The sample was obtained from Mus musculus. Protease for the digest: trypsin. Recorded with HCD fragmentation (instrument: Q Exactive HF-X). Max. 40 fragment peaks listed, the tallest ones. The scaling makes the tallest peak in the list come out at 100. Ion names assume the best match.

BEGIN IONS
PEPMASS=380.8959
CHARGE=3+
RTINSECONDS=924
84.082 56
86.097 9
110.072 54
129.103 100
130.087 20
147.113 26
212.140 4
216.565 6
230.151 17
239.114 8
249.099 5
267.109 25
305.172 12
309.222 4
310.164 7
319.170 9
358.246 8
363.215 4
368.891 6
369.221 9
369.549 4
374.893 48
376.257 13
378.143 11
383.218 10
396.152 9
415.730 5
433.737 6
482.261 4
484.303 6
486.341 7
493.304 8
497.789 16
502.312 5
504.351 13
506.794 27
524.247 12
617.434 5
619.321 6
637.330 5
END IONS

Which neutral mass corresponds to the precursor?
The calculation (m/z − 1.00728) × 3 returns 1139.666 Da.

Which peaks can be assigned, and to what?
Imm-K-NH3 = 84.082, Imm-H = 110.072, y1-H2O = 129.103, y1-NH3 = 130.087, y1 = 147.113, int(TK-H2O) = 212.140, int(TK) = 230.151, a2 = 239.114, b2-H2O = 249.099, b2 = 267.109, y3-H2O = 358.246, precursor-H2O+++ = 374.893, y3 = 376.257, b7++ = 383.218, b8++ = 433.737, y9-H2O++ = 493.304, b9++ = 497.789, y9++ = 502.312

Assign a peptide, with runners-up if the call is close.
HETAKVVTKK
Certainty: 0.99

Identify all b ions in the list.
b2, b7, b8 and b9.

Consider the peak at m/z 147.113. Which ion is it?
m/z 147.113, ion y1, the last residue (K), charge 1+.

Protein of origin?
Gag-Pol polyprotein (gag-pro-pol, G4V4Z1), residues 1485 to 1494 (not unique: other genes encoding it, 1).

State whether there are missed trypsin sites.
2 missed, following K5 and K9.